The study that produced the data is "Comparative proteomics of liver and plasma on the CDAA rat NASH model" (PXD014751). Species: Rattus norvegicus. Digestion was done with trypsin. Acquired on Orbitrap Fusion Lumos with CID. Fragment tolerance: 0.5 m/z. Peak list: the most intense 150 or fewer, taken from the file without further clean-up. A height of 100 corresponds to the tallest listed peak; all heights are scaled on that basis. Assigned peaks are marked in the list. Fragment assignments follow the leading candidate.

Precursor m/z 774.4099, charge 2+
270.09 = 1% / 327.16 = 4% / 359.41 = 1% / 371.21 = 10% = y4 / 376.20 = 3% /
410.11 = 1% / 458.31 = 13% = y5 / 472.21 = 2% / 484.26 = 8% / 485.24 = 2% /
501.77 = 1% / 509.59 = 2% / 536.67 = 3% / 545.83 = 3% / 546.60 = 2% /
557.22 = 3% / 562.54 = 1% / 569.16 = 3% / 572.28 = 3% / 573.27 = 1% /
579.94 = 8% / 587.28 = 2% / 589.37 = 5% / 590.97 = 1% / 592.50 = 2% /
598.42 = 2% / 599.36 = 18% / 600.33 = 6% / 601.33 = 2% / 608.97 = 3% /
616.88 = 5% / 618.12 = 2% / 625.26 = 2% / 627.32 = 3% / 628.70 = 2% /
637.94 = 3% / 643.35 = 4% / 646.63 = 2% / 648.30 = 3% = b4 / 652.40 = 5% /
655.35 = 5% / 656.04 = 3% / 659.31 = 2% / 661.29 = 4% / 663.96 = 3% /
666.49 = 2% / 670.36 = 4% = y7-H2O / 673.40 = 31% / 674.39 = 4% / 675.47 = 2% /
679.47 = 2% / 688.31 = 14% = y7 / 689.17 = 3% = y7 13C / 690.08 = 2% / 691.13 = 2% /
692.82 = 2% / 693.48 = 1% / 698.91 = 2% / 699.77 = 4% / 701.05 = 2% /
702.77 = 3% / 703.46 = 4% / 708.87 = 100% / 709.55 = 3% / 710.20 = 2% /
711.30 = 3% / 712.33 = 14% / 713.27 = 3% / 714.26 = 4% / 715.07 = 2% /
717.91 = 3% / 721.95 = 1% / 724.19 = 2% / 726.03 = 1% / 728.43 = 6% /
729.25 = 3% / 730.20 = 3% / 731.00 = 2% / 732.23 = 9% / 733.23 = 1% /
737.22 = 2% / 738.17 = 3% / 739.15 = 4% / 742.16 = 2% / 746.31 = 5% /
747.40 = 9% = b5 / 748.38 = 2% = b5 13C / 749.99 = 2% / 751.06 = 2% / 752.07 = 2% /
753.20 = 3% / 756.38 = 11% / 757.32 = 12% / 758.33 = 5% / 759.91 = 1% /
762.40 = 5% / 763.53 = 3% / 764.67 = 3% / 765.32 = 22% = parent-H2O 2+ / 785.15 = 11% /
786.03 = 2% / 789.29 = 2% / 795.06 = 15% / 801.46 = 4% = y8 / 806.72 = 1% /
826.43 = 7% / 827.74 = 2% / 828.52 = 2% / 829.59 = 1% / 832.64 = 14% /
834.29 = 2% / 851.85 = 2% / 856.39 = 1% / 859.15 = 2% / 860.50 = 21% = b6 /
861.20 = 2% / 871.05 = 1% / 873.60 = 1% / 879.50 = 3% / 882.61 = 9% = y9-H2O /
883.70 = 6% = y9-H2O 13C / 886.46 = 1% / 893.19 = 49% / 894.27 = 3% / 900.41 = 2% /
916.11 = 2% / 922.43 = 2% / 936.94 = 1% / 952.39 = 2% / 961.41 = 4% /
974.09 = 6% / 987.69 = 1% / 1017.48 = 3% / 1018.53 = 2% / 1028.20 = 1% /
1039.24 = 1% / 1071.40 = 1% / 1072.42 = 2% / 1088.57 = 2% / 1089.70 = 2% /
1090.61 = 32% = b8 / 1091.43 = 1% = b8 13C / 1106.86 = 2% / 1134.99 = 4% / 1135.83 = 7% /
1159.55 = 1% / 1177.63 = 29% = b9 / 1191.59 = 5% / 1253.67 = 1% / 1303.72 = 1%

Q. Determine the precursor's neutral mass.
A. In daltons, 1546.805, from (m/z − 1.00728) × 2.

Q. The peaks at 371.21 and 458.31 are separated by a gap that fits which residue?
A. The residue matching the gap of 87.10 is serine (S), residue mass 87.03.

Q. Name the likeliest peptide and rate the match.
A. {"(tmt)-EASMVITESPAAL": 0.99}

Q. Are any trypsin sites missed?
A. Missed cleavages: none.

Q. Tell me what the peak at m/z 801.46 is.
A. Peak m/z 801.46 -> y8: the last 8 residues (ITESPAAL), charge 1+.

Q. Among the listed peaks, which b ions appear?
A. b4, b5, b6, b8 and b9.